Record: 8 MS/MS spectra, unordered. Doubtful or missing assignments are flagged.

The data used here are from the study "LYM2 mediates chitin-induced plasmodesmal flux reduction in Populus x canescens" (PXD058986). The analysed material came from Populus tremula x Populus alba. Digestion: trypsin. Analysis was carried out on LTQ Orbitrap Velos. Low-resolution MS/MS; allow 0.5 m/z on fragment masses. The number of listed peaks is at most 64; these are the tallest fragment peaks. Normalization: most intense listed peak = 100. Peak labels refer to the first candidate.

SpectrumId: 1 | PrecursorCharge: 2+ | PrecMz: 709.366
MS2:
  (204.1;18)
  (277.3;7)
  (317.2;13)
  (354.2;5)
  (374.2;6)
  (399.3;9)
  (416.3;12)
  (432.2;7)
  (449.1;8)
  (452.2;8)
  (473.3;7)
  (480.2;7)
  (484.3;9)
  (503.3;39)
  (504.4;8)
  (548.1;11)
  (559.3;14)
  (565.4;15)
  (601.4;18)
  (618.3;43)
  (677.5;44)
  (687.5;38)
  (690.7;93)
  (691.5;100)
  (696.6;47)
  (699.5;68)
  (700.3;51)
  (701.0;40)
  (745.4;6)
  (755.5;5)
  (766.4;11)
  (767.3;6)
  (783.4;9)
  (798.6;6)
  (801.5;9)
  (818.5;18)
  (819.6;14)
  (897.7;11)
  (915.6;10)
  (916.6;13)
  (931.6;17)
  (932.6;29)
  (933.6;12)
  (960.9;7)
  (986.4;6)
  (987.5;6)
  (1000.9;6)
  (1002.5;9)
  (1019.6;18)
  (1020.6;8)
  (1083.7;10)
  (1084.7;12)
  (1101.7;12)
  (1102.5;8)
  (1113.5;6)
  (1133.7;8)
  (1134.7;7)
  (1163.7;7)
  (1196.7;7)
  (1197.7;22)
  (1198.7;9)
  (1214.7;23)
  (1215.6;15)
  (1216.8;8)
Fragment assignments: 204.1 is y2 +GK, 317.2 is y3 +I, 416.3 is y4 +V, 503.3 is y5 +S, 618.3 is y6 +N(+0.98), 818.5 is y8 +IS, 932.6 is y9 +N, 1019.6 is y10 +S, 1133.7 is y11 +N, 1002.5 is b10, 1101.7 is b11 +V, 1214.7 is b12 +I, 601.4 is y6-NH3, 801.5 is y8-NH3, 783.4 is b8-NH3, 1196.7 is b12-H2O, 399.3 is b4 or y4-NH3, 504.4 is y5 M+1, 933.6 is y9 M+1, 1020.6 is y10 M+1, 1102.5 is b11 M+1, 1134.7 is y11 M+1, 1215.6 is b12 M+1
First choice: IGNNSNISN(+0.98)SVIGK
Probability correct: 0.95
Elemental formula: C58H100N18O23
Matched intensity: 31%
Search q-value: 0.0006

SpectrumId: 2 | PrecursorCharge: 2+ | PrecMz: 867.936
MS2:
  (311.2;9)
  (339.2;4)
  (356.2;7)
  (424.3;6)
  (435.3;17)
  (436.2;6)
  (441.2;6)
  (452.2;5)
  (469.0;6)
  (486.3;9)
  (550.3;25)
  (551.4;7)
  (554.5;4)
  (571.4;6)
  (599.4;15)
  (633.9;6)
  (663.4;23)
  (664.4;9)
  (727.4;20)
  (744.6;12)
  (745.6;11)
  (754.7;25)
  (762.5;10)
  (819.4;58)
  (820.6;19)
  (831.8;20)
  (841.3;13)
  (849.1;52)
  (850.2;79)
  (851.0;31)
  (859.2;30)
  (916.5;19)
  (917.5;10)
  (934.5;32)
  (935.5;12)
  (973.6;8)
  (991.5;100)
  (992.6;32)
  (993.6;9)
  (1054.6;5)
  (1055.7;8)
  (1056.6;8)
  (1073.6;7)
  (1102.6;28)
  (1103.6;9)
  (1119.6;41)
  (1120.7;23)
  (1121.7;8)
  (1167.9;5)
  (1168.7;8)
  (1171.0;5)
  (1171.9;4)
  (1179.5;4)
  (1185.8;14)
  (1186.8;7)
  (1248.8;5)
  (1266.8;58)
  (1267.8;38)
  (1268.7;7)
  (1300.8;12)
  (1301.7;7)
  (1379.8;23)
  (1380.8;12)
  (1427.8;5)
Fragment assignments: 435.3 is y5, 550.3 is y6 +D, 663.4 is y7 +I, 762.5 is y8 +V, 819.4 is y9 +G, 934.5 is y10 +N(+0.98), 991.5 is y11 +G, 1119.6 is y12 +Q, 1266.8 is y13 +F, 633.9 is y13(2+), 1379.8 is y14 +L, 754.7 is y16(2+) +GA, 356.2 is b4, 916.5 is b9, 1185.8 is b12 +GVI, 1300.8 is b13 +D, 1102.6 is y12-NH3, 1248.8 is y13-H2O, 339.2 is b4-NH3, 452.2 is b5-NH3, 599.4 is b6-NH3, 727.4 is b7-NH3, 1054.6 is b11-H2O, 1055.7 is b11-NH3, 1168.7 is b12-NH3, 1427.8 is b15-NH3, 441.2 is a5, 859.2 is parent-H2O(2+), 436.2 is y5 M+1, 551.4 is y6 M+1, 664.4 is y7 M+1, 820.6 is y9 M+1, 935.5 is y10 M+1, 992.6 is y11 M+1, 1103.6 is y12-NH3 M+1, 1120.7 is y12 M+1, 1186.8 is b12 M+1, 1267.8 is y13 M+1, 1301.7 is b13 M+1, 1380.8 is y14 M+1
First choice: LNGALFQGN(+0.98)GVIDGSGSK
Probability correct: 0.98
Elemental formula: C74H119N21O27
Matched intensity: 70%
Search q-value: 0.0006
From protein: Uncharacterized protein (D5086_022643, A0ACC4BG90)
Residues: 151-168

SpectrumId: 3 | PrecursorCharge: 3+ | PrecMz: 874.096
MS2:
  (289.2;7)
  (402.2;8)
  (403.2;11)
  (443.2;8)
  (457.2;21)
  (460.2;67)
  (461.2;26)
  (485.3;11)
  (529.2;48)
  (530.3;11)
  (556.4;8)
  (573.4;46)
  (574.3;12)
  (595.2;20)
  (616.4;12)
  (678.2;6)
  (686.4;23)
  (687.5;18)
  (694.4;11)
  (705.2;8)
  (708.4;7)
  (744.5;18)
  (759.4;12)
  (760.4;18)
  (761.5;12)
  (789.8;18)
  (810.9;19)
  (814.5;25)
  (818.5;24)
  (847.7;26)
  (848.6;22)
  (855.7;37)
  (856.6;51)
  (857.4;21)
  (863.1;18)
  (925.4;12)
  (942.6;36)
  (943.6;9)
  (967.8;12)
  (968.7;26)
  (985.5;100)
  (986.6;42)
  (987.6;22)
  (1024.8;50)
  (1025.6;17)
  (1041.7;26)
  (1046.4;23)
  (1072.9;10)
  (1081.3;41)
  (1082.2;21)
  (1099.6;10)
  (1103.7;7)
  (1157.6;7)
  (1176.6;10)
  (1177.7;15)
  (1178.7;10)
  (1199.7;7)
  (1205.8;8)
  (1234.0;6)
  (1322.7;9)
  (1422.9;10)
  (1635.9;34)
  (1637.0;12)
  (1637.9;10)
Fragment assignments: 289.2 is y2 +NR, 403.2 is y3 +N, 460.2 is y4 +G, 573.4 is y5 +L, 686.4 is y6 +L, 814.5 is y7 +Q, 942.6 is y8 +Q, 1041.7 is y9 +V, 1422.9 is y12 +TC(+47.98)E, 1635.9 is y14 +NV, 818.5 is y14(2+), 1046.4 is y18(2+), 529.2 is b5, 616.4 is b6 +S, 744.5 is b7 +Q, 985.5 is b9 +QI, 1099.6 is b10 +N, 967.8 is b17(2+), 1024.8 is b18(2+) +L, 1081.3 is b19(2+) +L, 443.2 is y4-NH3, 556.4 is y5-NH3, 1157.6 is b21-H2O(2+), 402.2 is a4, 461.2 is y4 M+1, 530.3 is b5 M+1, 574.3 is y5 M+1, 943.6 is y8 M+1, 986.6 is b9 M+1, 1637.0 is y14 M+1
First choice: GRDTVSQQINVTC(+47.98)EVQQLLGNNR
Probability correct: 0.85
Elemental formula: C104H178N36O41S
Matched intensity: 58%

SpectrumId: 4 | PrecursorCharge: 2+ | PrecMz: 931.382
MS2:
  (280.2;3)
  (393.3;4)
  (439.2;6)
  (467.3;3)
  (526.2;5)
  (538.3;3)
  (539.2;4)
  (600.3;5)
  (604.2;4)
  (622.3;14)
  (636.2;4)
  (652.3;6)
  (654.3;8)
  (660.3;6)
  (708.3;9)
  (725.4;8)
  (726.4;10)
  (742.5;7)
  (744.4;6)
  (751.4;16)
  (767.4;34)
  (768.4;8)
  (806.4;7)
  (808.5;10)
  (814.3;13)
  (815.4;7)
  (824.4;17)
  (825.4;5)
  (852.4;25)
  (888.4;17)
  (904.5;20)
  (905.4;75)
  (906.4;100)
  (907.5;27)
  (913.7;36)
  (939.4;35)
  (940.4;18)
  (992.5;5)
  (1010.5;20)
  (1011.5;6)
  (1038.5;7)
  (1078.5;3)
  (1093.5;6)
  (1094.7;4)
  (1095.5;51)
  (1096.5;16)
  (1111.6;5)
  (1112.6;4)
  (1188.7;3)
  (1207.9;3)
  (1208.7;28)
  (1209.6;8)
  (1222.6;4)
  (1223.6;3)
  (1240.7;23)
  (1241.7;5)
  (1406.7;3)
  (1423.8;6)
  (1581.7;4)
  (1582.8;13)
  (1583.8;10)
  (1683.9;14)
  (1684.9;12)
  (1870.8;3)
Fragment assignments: 280.2 is y2 +TC(+57.02), 393.3 is y3 +L, 622.3 is y5 +NN(+0.98), 751.4 is y6 +E, 852.4 is y7 +T, 939.4 is y8 +S, 1038.5 is y9 +V, 1095.5 is y10 +G, 1208.7 is y11 +L, 1423.8 is y13 +SQ, 439.2 is b3 +DYC(+57.02), 526.2 is b4 +S, 654.3 is b5 +Q, 767.4 is b6 +L, 824.4 is b7 +G, 1010.5 is b9 +VS, 1111.6 is b10 +T, 1240.7 is b11 +E, 1582.8 is b14 +NN(+0.98)L, 1683.9 is b15 +T, 604.2 is y5-H2O, 1078.5 is y10-NH3, 1406.7 is y13-NH3, 636.2 is b5-H2O, 806.4 is b7-H2O, 905.4 is b8-H2O, 906.4 is b8-NH3, 992.5 is b9-H2O, 1093.5 is b10-H2O, 1222.6 is b11-H2O, 768.4 is b6 M+1, 825.4 is b7 M+1, 907.5 is b8-NH3 M+1, 940.4 is y8 M+1, 1011.5 is b9 M+1, 1096.5 is y10 M+1, 1112.6 is b10 M+1, 1209.6 is y11 M+1, 1241.7 is b11 M+1, 1684.9 is b15 M+1
First choice: DYC(+57.02)SQLGVSTENN(+0.98)LTC(+57.02)
Probability correct: 0.65
Other candidates: DYC(+57.02)SQLGVSTEN(+0.98)NLTC(+57.02) 0.35

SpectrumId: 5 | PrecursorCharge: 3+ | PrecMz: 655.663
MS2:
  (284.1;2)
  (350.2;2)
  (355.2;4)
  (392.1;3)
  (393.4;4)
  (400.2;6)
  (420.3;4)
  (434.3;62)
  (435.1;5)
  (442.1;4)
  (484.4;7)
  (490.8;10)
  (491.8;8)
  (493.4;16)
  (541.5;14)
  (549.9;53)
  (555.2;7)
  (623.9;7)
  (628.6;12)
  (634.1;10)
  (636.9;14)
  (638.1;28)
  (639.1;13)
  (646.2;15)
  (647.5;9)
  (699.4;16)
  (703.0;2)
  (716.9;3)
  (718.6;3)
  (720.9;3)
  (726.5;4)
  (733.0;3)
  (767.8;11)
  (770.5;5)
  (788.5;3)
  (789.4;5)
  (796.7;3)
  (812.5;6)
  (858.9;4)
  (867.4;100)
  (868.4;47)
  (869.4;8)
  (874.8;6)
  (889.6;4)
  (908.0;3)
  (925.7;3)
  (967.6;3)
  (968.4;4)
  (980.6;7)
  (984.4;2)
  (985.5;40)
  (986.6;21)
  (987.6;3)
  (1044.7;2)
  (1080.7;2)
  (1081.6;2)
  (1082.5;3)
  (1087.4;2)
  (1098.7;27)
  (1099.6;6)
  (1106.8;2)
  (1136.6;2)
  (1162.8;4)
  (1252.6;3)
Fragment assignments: 392.1 is y4, 699.4 is y6 +FC(+57.02), 770.5 is y7 +A, 867.4 is y8 +P, 434.3 is y8(2+), 980.6 is y9 +L, 490.8 is y9(2+), 726.5 is y14(2+), 400.2 is b4, 985.5 is b10, 493.4 is b10(2+), 1098.7 is b11 +L, 549.9 is b11(2+), 634.1 is b13(2+) +PA, 1080.7 is b11-H2O, 868.4 is y8 M+1, 986.6 is b10 M+1, 1099.6 is b11 M+1
First choice: LASQNALSAQ(+0.98)LPAFC(+57.02)SSAK
Probability correct: 0.70
Other candidates: LASQN(+0.98)ALSAQLPAFC(+57.02)SSAK 0.25
From protein: Putative polygalacturonase non-catalytic subunit (D5086_0000131040, A0A4U5Q728)
Residues: 80-98

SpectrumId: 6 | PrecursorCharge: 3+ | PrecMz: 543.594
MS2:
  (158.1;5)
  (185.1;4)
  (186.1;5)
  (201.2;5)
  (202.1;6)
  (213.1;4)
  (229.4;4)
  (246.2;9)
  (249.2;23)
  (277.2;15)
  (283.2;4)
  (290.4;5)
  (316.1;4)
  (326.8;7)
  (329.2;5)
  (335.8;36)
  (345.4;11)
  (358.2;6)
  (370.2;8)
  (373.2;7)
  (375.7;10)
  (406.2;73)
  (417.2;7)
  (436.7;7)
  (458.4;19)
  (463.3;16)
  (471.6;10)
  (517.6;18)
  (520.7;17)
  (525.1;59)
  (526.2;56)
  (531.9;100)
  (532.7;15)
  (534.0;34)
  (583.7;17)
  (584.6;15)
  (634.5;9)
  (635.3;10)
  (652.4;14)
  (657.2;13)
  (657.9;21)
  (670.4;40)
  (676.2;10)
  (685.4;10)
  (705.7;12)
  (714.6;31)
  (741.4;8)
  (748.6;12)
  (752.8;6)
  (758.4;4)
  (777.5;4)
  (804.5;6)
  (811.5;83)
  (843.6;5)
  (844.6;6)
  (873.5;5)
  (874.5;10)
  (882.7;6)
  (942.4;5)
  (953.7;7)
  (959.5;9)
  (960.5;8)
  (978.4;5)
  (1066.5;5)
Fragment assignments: 246.2 is y2 +AR, 345.4 is y3 +V, 458.4 is y4 +I, 670.4 is y6 +PD, 335.8 is y6(2+), 583.7 is y11(2+), 714.6 is y13(2+) +NF, 202.1 is b2 +SN, 316.1 is b3 +N, 463.3 is b4 +F, 635.3 is b6 +DG, 959.5 is b9 +LNN(-17.03), 652.4 is y6-H2O, 517.6 is y10-H2O(2+), 185.1 is b2-NH3, 942.4 is b9-NH3, 471.6 is b9-H2O(2+)
First choice: SNNFDGLNN(-17.03)PDIVAR
Probability correct: 0.45
Other candidates: SNNFDGLN(-17.03)NPDIVAR 0.30

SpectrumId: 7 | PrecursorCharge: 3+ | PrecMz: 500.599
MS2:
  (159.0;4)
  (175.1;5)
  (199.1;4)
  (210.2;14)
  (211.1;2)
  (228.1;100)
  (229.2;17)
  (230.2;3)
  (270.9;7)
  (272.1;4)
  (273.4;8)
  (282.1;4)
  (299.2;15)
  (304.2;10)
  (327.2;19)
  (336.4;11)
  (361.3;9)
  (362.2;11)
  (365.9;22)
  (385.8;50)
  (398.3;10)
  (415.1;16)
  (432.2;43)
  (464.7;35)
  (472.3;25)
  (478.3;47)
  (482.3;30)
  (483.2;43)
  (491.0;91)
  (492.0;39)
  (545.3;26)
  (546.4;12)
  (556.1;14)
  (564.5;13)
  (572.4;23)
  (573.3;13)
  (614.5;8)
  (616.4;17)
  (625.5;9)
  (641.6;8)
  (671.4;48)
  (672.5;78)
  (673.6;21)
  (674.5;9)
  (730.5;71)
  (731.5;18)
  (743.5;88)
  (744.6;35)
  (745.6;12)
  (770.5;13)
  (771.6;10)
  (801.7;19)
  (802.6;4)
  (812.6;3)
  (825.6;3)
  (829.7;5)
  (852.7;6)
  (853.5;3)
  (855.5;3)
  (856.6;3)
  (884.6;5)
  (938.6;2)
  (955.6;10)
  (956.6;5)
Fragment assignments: 175.1 is y1 +R, 304.2 is y2 +E, 432.2 is y3 +Q, 545.3 is y4 +L, 273.4 is y4(2+), 616.4 is y5 +A, 730.5 is y6 +N, 365.9 is y6(2+), 829.7 is y7 +V, 464.7 is y8(2+) +V, 564.5 is y10(2+) +AQ, 159.0 is b2 +AS, 572.4 is b6, 336.4 is b7(2+) +V, 770.5 is b8 +V, 385.8 is b8(2+), 884.6 is b9 +N, 955.6 is b10 +A, 478.3 is b10(2+), 812.6 is y7-NH3, 938.6 is b10-NH3, 671.4 is b7 or y12(2+), 546.4 is y4 M+1, 731.5 is y6 M+1, 956.6 is b10 M+1
First choice: ASS(+27.99)VAQVVNALQER
Probability correct: 0.45
Other candidates: AS(+27.99)SVAQVVNALQER 0.15; (+27.99)-ASSVAQVVNALQER 0.15

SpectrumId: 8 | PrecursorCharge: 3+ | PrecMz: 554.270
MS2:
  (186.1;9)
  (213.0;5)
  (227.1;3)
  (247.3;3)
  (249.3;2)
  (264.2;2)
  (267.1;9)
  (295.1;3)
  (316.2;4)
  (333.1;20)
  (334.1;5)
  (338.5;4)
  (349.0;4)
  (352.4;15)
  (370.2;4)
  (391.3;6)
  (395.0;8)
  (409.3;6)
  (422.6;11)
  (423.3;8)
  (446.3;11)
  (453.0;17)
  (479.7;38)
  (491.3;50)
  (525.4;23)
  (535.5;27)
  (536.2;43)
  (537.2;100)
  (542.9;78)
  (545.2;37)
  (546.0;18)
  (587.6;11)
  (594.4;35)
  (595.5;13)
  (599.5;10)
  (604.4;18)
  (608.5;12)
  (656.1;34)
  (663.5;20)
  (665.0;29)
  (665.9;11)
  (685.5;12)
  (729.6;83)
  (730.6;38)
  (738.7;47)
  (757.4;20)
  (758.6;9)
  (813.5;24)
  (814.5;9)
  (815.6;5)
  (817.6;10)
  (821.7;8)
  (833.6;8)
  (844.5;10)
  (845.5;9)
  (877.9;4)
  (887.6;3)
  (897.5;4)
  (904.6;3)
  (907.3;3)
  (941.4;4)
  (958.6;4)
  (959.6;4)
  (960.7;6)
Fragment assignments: 594.4 is y5, 757.4 is y6 +Y, 844.5 is y7 +S, 958.6 is y8 +N, 479.7 is y8(2+), 608.5 is y11(2+) +SAV, 665.0 is y12(2+) +L, 738.7 is y13(2+) +F, 186.1 is b2 +NA, 446.3 is b4 +FL, 604.4 is b6 +SA, 352.4 is b7(2+) +V, 817.6 is b8 +N, 409.3 is b8(2+), 904.6 is b9 +S, 453.0 is b9(2+), 656.1 is b12(2+) +YS(+27.99)Q, 729.6 is b13(2+) +F, 599.5 is y11-H2O(2+), 316.2 is b3-NH3, 685.5 is b7-H2O, 887.6 is b9-NH3, 525.4 is b10-H2O(2+), 333.1 is b3 or y3-H2O, 595.5 is y5 M+1, 758.6 is y6 M+1
First choice: NAFLSAVNSYS(+27.99)QFGK
Probability correct: 0.85
Elemental formula: C75H109N19O24
Matched intensity: 45%
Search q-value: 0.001